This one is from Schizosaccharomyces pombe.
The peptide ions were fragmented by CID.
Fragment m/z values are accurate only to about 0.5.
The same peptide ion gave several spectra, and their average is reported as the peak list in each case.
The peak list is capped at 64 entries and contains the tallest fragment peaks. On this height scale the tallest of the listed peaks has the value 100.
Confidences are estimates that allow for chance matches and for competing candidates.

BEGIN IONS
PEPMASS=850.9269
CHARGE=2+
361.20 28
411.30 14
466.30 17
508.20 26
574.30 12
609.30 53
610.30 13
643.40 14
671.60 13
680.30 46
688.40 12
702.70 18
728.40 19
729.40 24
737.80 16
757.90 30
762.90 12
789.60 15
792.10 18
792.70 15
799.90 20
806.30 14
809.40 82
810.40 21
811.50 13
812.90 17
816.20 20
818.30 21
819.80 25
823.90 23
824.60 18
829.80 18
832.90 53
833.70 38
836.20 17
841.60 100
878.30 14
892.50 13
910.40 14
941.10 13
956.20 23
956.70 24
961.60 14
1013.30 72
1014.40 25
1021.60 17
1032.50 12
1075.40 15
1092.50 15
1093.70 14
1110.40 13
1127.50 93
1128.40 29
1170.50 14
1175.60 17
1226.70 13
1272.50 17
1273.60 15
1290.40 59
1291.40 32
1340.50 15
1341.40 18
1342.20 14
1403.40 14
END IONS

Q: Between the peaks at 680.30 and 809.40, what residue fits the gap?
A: A residue mass of 129.04, that of glutamate (E), matches the observed gap of 129.10.

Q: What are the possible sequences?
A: ILALYNGFEATM(ox)WR
P(correct): 0.99

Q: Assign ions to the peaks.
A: 361.20: y2 +WR, 508.20: y3 +M(ox), 609.30: y4 +T, 680.30: y5 +A, 809.40: y6 +E, 1013.30: y8 +GF, 1127.50: y9 +N, 1290.40: y10 +Y, 737.80: y12^2 +AL, 411.30: b4, 574.30: b5 +Y, 688.40: b6 +N, 892.50: b8 +GF, 1021.60: b9 +E, 1092.50: b10 +A, 1340.50: b12 +TM(ox), 1272.50: y10-H2O, 728.40: b7-NH3, 1175.60: b11-H2O, 841.60: prec-H2O^2, 610.30: y4 M+1, 810.40: y6 M+1, 1014.40: y8 M+1, 1128.40: y9 M+1, 1273.60: y10-H2O M+1, 1291.40: y10 M+1